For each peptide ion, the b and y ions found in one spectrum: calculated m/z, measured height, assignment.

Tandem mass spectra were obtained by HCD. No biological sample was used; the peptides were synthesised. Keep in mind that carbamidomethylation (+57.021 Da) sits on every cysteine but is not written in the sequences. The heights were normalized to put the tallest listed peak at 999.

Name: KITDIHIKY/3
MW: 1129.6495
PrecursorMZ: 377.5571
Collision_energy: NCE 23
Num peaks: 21
182.08 94 y1
242.19 61 b2
280.66 182 y4(2+)
310.18 53 y2
337.21 999 y5(2+)
343.23 5 b3
354.71 52 b6(2+)
394.72 17 y6(2+)
411.25 23 b7(2+)
423.26 107 y3
445.24 292 y7(2+)
458.26 261 b4
475.30 32 b8(2+)
501.78 267 y8(2+)
560.32 73 y4
571.34 29 b5
673.40 16 y5
708.40 26 b6
788.43 37 y6
821.49 14 b7
889.48 45 y7

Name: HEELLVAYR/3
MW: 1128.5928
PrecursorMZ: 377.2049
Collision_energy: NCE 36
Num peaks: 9
175.12 999 y1
267.11 754 b2
338.18 300 y2
396.15 658 b3
409.22 915 y3
508.29 622 y4
509.24 470 b4
621.37 28 y5
622.32 41 b5

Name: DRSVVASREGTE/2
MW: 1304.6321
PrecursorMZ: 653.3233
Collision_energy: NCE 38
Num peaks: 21
148.06 90 y1
249.11 69 y2
272.14 108 b2
306.13 16 y3
358.19 5 b7(2+)
359.17 36 b3
435.17 14 y4
436.24 84 b8(2+)
458.24 35 b4
500.76 44 b9(2+)
557.30 113 b5
579.80 71 b11(2+)
591.27 25 y5
595.81 999 y11(2+)
628.34 106 b6
678.31 91 y6
715.37 41 b7
749.34 236 y7
848.41 246 y8
947.48 114 y9
1034.51 234 y10

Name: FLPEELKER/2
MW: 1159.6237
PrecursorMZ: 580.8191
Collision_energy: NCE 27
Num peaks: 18
175.12 10 y1
261.16 72 b2
304.16 6 y2
337.70 1 y5(2+)
358.21 1 b3
402.22 6 y6(2+)
432.26 10 y3
450.74 999 y7(2+)
487.26 1 b4
507.28 36 y8(2+)
545.34 15 y4
616.30 2 b5
674.38 30 y5
729.38 2 b6
803.43 21 y6
900.48 271 y7
986.52 2 b8
1013.56 1 y8

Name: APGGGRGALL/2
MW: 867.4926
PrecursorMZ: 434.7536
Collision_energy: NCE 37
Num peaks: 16
132.10 68 y1
169.10 45 b2
226.12 6 b3
245.19 20 y2
277.15 61 b7(2+)
312.66 3 b8(2+)
399.24 119 y9(2+)
496.26 4 b6
529.35 5 y5
553.28 89 b7
586.37 21 y6
624.32 19 b8
643.39 143 y7
700.41 999 y8
737.41 8 b9
797.46 78 y9

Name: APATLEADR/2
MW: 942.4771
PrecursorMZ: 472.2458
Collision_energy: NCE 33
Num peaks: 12
169.10 744 b2
175.12 397 y1
240.13 249 b3
302.16 40 y5(2+)
341.18 94 b4
361.18 179 y3
436.73 953 y8(2+)
490.23 335 y4
603.31 451 y5
704.36 822 y6
775.39 999 y7
872.45 127 y8

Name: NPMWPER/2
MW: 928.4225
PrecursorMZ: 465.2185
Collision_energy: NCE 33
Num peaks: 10
175.12 301 y1
212.10 117 b2
294.15 17 y4(2+)
304.16 51 y2
343.14 118 b3
401.21 877 y3
408.20 116 y6(2+)
587.29 999 y4
718.33 368 y5
815.39 51 y6

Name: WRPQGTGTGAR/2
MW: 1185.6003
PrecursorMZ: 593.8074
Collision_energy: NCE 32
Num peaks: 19
175.12 214 y1
246.16 17 y2
303.18 13 y3
343.19 363 b2
422.72 228 y9(2+)
461.25 20 y5
471.23 37 b9(2+)
500.77 47 y10(2+)
562.29 28 y6
568.30 34 b4
619.32 92 y7
625.32 18 b5
726.37 17 b6
747.37 42 y8
783.39 33 b7
844.43 999 y9
884.44 28 b8
941.46 65 b9
1012.50 112 b10